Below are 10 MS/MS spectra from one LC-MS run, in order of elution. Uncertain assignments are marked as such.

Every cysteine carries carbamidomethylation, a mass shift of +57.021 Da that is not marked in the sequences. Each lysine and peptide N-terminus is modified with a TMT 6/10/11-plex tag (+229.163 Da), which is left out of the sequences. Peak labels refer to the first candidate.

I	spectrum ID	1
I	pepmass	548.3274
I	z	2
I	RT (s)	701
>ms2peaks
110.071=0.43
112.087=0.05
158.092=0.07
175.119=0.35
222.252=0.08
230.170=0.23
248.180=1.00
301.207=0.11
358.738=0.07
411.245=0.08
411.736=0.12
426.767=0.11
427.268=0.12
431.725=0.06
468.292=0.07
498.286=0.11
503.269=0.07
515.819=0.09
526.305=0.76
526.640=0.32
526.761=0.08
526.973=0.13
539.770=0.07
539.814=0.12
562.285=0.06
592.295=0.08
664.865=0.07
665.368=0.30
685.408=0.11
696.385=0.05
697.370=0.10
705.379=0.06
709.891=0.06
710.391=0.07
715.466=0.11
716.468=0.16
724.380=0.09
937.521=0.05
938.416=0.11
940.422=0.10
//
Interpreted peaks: y1 +R = 175.119; y3 +HV = 411.245; b1 +A = 301.207; b5 = 685.408; b6 2+ +H = 411.736; y1-NH3 = 158.092; parent-NH3 2+ = 539.814; Imm-H = 110.071; Imm-R-NH3 = 112.087; tag ion = 230.170
Suggested sequence: AVGVEHVR
P(correct): 99%
Elemental formula: C45[13C]4H83N14[15N]O13; Species: Oceanidesulfovibrio marinus; Observed mass: 1094.640 Da; Order taken from the database: V2-E5

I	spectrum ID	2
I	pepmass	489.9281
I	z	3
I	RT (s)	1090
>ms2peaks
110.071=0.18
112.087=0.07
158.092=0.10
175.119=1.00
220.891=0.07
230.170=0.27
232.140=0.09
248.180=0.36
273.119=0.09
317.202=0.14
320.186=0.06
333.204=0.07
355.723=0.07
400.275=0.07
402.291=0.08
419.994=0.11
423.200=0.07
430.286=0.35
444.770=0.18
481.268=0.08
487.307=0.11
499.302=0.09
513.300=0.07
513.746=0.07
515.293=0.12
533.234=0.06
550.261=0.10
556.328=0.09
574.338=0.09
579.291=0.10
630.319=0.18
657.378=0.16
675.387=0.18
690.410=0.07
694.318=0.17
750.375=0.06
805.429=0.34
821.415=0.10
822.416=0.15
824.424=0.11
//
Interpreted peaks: y1 +R = 175.119; y3 +M[+15.9949]T = 423.200; y5 +GV = 579.291; y6 +D = 694.318; b2 +VA = 400.275; b3 +S = 487.307; b4 +S = 574.338; b5 +T = 675.387; y1-NH3 = 158.092; y5-CH4SO = 515.293; y6-CH4SO = 630.319; b4-H2O = 556.328; b5-H2O = 657.378; Imm-R-NH3 = 112.087; tag ion = 230.170
Suggested sequence: VASSTVDGVM[+15.9949]TR
P(correct): 99%
Elemental formula: C57[13C]4H107N16[15N]O22S; Species: Oceanidesulfovibrio marinus; Observed mass: 1466.762 Da; Order taken from the database: V1-A2, G8-V9, M10-T11

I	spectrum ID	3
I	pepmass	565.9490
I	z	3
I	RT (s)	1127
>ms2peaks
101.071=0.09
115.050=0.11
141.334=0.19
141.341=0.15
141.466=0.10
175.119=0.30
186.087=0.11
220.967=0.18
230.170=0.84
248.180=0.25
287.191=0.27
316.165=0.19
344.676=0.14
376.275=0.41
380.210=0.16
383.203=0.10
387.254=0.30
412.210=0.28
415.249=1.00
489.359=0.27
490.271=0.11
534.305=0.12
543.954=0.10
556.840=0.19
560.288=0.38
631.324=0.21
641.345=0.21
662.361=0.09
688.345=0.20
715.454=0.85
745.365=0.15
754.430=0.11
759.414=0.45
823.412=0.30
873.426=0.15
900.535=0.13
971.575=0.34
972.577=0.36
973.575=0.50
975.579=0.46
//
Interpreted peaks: y1 +R = 175.119; y7 = 823.412; y7 2+ = 412.210; b3 +ESN = 560.288; b4 +A = 631.324; b5 +G = 688.345; b6 +G = 745.365; b7 +Q = 873.426; y6-CH4SO = 662.361; y7-CH4SO = 759.414; y7-CH4SO 2+ = 380.210; Imm-Q = 101.071; tag ion = 230.170
Suggested sequence: ESNAGGQPGM[+15.9949]YLAR
P(correct): 90%
Elemental formula: C68[13C]4H115N20[15N]O24S; Species: Oceanidesulfovibrio marinus; Observed mass: 1694.825 Da; Order taken from the database: E1-N3, P8-A13

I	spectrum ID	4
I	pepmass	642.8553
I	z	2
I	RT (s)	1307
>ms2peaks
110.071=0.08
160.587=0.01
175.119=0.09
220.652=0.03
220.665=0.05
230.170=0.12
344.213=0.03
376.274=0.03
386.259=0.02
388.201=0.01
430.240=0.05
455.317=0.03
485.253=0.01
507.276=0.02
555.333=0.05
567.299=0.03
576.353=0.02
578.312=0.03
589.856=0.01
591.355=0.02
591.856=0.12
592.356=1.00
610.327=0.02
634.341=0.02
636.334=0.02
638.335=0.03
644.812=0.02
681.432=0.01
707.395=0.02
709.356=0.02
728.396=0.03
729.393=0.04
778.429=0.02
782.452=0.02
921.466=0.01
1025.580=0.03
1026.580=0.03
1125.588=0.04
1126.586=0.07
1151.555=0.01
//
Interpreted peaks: y1 +K = 376.274; y3 +AE = 576.353; y4 +M = 707.395; y5 +A = 778.429; b1 +N = 344.213; b2 +Y = 507.276; b3 +A = 578.312; b4 +M = 709.356; parent-NH3 2+ = 634.341; tag ion = 230.170
Suggested sequence: NYAMAEK
P(correct): 90%
Elemental formula: C51[13C]8H95N11[15N]2O16S; Species: Oceanidesulfovibrio marinus; Observed mass: 1283.696 Da; Order taken from the database: A5-E6
Likely also present: GYWIGDTEHAHPGTR, 3+, precursor 642.65. Ions: y1 = 175.119; y4 = 430.240; y5 = 567.299; b3 = 636.334; y6 = 638.335; b6 = 921.466; b8 = 1151.555

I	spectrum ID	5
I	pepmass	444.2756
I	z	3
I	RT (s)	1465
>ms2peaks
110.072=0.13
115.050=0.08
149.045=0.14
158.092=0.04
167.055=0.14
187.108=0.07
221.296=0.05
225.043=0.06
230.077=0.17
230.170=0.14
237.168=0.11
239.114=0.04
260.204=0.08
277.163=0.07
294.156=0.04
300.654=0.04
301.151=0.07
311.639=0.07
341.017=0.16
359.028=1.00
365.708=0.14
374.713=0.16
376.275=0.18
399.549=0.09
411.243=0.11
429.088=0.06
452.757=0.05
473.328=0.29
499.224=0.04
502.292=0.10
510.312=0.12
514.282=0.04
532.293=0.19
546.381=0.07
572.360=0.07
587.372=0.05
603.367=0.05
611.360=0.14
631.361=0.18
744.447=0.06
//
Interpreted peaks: y1 +K = 376.275; y2 +P = 473.328; y2 2+ = 237.168; y3 +N = 587.372; b3 +TNS = 532.293; b4 +V = 631.361; b5 +L = 744.447; b3-H2O = 514.282; a4 = 603.367; internal NSV = 301.151; tag ion = 230.170
Suggested sequence: TNSVLNPK
P(correct): 99%
Elemental formula: C53[13C]8H105N13[15N]2O17; Species: Oceanidesulfovibrio marinus; Observed mass: 1329.805 Da; Order taken from the database: T1-S3

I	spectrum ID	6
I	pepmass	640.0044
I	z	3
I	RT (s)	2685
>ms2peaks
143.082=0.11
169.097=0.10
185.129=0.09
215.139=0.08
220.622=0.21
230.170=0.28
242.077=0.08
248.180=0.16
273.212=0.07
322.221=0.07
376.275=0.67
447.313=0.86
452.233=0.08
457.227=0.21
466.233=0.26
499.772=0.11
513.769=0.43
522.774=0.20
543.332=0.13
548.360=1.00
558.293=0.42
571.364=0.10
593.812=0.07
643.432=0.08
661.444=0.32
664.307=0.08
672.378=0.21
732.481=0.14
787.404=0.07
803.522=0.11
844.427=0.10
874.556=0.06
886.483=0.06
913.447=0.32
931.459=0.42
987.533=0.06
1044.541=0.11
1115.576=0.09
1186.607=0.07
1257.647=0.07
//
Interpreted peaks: y6 = 664.307; y9 +PAV = 931.459; y9 2+ = 466.233; b3 +VLE = 571.364; b5 +WE = 886.483; b6 +T = 987.533; y9-H2O = 913.447; y9-H2O 2+ = 457.227; tag ion = 230.170
Suggested sequence: VLEWETPAVAEAAM[+15.9949]R
P(correct): 90%
Elemental formula: C82[13C]4H137N20[15N]O26S; Observed mass: 1916.991 Da; Order taken from the database: V1-E3, W4-E5, P7-V9, A10-R15

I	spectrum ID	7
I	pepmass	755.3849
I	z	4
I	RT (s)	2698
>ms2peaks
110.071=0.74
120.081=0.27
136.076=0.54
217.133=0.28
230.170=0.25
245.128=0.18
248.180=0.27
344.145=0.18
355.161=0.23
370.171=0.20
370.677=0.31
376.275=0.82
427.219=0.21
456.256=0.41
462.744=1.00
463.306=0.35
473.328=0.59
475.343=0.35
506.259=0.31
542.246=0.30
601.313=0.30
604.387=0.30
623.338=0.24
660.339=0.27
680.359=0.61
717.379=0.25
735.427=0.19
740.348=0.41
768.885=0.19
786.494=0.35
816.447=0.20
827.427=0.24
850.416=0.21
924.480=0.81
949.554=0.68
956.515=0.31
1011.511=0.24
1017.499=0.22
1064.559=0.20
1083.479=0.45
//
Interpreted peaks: y4 = 456.256; y9 = 1017.499; b5 = 717.379; b6 +V = 816.447; Imm-Y = 136.076; tag ion = 230.170
Suggested sequence: IAGDMVETQVM[+15.9949]VLPGQSPATYEPSPR
P(correct): 60%
Competing matches: another sequence or form - 40%
Observed mass: 3017.510 Da

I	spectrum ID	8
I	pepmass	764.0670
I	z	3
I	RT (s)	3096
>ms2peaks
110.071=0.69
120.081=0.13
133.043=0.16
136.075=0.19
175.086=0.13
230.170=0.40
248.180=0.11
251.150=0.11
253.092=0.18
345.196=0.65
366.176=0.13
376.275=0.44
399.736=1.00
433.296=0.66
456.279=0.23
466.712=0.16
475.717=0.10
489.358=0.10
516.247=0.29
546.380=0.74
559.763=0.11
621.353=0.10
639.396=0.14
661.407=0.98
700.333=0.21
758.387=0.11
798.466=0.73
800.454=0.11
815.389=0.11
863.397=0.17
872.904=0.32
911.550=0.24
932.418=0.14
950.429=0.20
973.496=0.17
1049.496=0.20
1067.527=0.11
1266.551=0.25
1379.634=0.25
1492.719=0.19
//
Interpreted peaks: y1 +K = 376.275; y2 +G = 433.296; y3 +L = 546.380; y4 +D = 661.407; y5 +H = 798.466; y5 2+ = 399.736; y6 +L = 911.550; y6 2+ = 456.279; y15 2+ = 973.496; b1 +D = 345.196; b4 +PEE = 700.333; b5 +Y = 863.397; b6 +S = 950.429; b7 +V = 1049.496; b9 +CG = 1266.551; b10 +L = 1379.634; b11 +L = 1492.719; b12 2+ +H = 815.389; b13 2+ +D = 872.904; b6-H2O = 932.418; parent-NH3 3+ = 758.387; internal LH = 251.150; internal HD = 253.092; internal LHD = 366.176; Imm-H = 110.071; Imm-C(cam) = 133.043; Imm-Y = 136.075; tag ion = 230.170
Suggested sequence: DPEEYSVCGLLHDLGK
P(correct): 99%
Elemental formula: C95[13C]8H162N22[15N]2O32S; Species: Oceanidesulfovibrio marinus; Observed mass: 2289.179 Da; Order taken from the database: P2-E4, C8-G9

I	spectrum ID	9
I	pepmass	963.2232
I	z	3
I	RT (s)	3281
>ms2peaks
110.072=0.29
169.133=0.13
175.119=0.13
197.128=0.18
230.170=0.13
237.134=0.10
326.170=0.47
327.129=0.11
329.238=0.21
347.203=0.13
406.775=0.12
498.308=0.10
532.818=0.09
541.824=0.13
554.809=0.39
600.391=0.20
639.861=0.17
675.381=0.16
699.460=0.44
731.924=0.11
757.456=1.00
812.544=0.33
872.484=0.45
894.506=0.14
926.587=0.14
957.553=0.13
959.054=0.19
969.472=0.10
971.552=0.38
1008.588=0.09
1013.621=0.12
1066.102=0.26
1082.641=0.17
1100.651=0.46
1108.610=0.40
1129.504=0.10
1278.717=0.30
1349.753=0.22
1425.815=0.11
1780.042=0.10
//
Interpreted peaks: y1 +R = 175.119; y3 +AT = 347.203; y7 = 757.456; y8 +D = 872.484; y9 +V = 971.552; y10 +H = 1108.610; y10 2+ = 554.809; y12 +GL = 1278.717; y12 2+ = 639.861; y13 +A = 1349.753; y13 2+ = 675.381; y14 2+ +I = 731.924; y17 2+ +PVE = 894.506; b1 +V = 329.238; b4 +TGL = 600.391; b5 +V = 699.460; b6 +I = 812.544; b7 +N = 926.587; b8 +S = 1013.621; b9 +S = 1100.651; b12 +PVE = 1425.815; b16 = 1780.042; b17 2+ +H = 959.054; b18 2+ +V = 1008.588; b19 2+ +D = 1066.102; b9-H2O = 1082.641; parent-NH3 3+ = 957.553; internal PV-CO = 169.133; internal PV = 197.128; internal HV = 237.134; internal PVE = 326.170; Imm-H = 110.072; tag ion = 230.170
Suggested sequence: VTGLVINSSPVEIAGLHVDPVTIATR
P(correct): 99%
Elemental formula: C126[13C]4H220N33[15N]O39; Species: Oceanidesulfovibrio marinus; Observed mass: 2886.648 Da; Order taken from the database: T2-L4, P10-E12, G15-L16, P20-I23, A24-T25

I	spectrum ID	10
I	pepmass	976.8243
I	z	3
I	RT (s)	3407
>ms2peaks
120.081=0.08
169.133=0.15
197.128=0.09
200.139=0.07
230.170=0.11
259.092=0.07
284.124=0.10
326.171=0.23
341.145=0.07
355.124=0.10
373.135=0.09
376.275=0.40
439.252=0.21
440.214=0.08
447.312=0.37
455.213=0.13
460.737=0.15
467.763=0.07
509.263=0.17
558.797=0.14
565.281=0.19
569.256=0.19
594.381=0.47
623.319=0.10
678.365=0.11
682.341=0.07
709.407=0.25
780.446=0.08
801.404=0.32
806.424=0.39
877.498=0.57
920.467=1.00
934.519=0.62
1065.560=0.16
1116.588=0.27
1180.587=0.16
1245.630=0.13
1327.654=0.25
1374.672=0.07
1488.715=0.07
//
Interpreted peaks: y1 +K = 376.275; y2 +A = 447.312; y3 +F = 594.381; y4 +D = 709.407; y5 +A = 780.446; y6 +P = 877.498; y6 2+ = 439.252; y7 +G = 934.519; y7 2+ = 467.763; y8 +M = 1065.560; y9 +D = 1180.587; y10 +F = 1327.654; b3 +GYD = 565.281; b4 +L = 678.365; b5 +Q = 806.424; b6 +N = 920.467; b8 +PV = 1116.588; b9 +E = 1245.630; b10 +E = 1374.672; b11 +N = 1488.715; internal PV-CO = 169.133; internal PV = 197.128; internal EE = 259.092; internal PAD = 284.124; internal PVE = 326.171; internal GPAD = 341.145; internal EEN-H2O = 355.124; internal EEN = 373.135; internal NPVE = 440.214; internal PVEE = 455.213; internal PVEEN = 569.256; internal PVEENI = 682.341; Imm-F = 120.081; tag ion = 230.170
Suggested sequence: GYDLQNPVEENIFDMGPADFAK
P(correct): 99%
Elemental formula: C126[13C]8H200N28[15N]2O41S; Observed mass: 2927.451 Da; Order taken from the database: G1-D3, P7-V8

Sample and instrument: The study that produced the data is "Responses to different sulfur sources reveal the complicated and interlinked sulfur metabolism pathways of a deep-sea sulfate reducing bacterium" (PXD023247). The origin of the sample is Oceanidesulfovibrio marinus. A sulfate-reducing bacterium isolated from deep-sea cold seep sediment was grown in sulfate-reducing medium with different added sulfur sources (sulfate, thiosulfate, sulfite, sulfide) or incubated in situ at a cold seep versus the laboratory, and its proteome was compared by TMT-labelled quantitative proteomics. The runs are high-pH reverse-phase fractions of a pooled TMT-labelled peptide mixture. Sample conditions: run type: fraction series; strain: CS1; material: cells. The proteins underwent trypsin digestion. Note that the data were acquired on Q Exactive Plus with HCD fragmentation.